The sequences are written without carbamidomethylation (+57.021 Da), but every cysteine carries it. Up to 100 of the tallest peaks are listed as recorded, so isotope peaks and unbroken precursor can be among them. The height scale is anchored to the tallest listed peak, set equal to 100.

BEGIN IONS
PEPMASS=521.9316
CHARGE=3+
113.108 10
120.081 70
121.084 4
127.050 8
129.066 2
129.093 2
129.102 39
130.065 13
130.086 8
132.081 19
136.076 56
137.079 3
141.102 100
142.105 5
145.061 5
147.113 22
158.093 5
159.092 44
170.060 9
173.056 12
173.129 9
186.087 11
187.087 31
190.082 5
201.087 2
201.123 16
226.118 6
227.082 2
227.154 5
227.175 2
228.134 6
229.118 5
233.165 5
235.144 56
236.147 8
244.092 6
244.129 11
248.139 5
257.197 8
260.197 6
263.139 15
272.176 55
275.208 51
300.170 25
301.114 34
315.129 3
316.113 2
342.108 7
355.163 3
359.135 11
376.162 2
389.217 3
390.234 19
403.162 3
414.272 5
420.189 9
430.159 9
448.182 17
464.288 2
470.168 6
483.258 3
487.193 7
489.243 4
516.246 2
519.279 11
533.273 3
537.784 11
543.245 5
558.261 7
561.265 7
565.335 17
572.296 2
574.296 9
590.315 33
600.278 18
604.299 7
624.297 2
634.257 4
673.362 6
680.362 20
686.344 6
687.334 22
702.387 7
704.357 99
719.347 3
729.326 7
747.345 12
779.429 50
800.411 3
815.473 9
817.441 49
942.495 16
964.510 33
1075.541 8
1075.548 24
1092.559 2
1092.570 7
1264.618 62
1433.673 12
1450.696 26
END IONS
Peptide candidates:
1. LWGDQFINAEDKK: very high, 99%
Chemical formula: C71H106N18O22
Calculated mass: 1562.7729 Da
Intensity explained: 59%
Bonds covered: 12 of 12
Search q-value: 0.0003
Stretches of unproven order: none
Fragment matches: 704.36 y6, 120.08 immonium F, 1264.62 y11, 272.18 a2, 275.21 y2, 817.44 y7, 159.09 immonium W, 129.10 y1-H2O, 301.11 int GDQ, 964.51 y8, 590.32 y5, 1450.70 y12, 300.17 b2, 147.11 y1, 687.33 y6-NH3, 390.23 y3, 600.28 b5, 448.18 int GDQF, 173.06 int GD, 747.35 b6, 1433.67 y12-NH3, 186.09 int NA, 359.14 int WGD, 519.28 y4, 537.78 y9-H2O(2+), 244.13 int DK, 430.16 int NAED, 130.09 y1-NH3, 257.20 y2-H2O, 1075.54 y9-NH3, 604.30 y10(2+), 487.19 int WGDQ, 1092.57 y9, 244.09 int DQ, 228.13 int IN, 686.34 y6-H2O, 145.06 int GD-CO, 158.09 int NA-CO, 121.08 immonium F isotope, 315.13 int NAE, 800.41 y7-NH3, 719.35 a6, 389.22 int QFI, 624.30 y11-NH3(2+), 316.11 int AED, 201.09 int AE

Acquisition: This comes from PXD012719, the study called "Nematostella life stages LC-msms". Sample organism: Nematostella vectensis. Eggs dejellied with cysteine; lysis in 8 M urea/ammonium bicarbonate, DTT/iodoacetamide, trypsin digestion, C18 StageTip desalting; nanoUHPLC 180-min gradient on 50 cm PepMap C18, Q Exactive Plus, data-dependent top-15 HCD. The protein sample was treated with trypsin for digestion. Fragment m/z values are singly charged equivalents where a charge could be assigned, and as recorded otherwise.